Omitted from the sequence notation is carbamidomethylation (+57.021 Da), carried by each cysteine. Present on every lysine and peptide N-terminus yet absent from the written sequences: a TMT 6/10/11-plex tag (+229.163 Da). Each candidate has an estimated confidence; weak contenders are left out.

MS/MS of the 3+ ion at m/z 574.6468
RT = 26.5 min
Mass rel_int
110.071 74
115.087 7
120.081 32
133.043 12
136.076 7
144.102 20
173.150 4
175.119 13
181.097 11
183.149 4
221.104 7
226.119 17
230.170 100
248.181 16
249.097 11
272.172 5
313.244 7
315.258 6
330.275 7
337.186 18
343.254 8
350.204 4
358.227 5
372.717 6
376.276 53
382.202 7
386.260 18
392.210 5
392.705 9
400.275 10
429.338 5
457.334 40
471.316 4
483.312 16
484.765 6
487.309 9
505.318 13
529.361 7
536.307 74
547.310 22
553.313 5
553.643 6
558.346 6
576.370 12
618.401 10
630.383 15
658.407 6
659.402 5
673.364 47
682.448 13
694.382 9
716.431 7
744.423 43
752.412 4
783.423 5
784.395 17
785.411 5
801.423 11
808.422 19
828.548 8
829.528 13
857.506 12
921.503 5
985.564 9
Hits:
1) LGM(+15.99)FNIQHCK [confident]
Explained intensity: 64%
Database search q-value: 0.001
Taxon: Homo sapiens
Neutral mass: 1720.919 Da
Fragment ions: immonium H 110.071, immonium F 120.081, immonium C(cam) 133.043, intact tag 230.170, a1 315.258, y3(2+) 337.186, b1 343.254, y1 376.276, y4-NH3(2+) 392.705, b2 400.275, b3-CH4SO 483.312, y2 536.307, b3 547.310, p-CH4SO(3+) 553.313, p-CH4SO(3+) M+1 553.643, b4-CH4SO 630.383, y3 673.364, b4 694.382, b5-CH4SO 744.423, y4-NH3 784.395, y4 801.423, b5 808.422, b6-CH4SO 857.506, b6 921.503, b7-CH4SO 985.564

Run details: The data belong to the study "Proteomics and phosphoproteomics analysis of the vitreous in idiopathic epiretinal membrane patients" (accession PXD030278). The sample was prepared from Homo sapiens. Sample details: material: vitreous humor. Protein digestion was performed with trypsin. MS2 spectra: HCD, acquired on Orbitrap Exploris 480.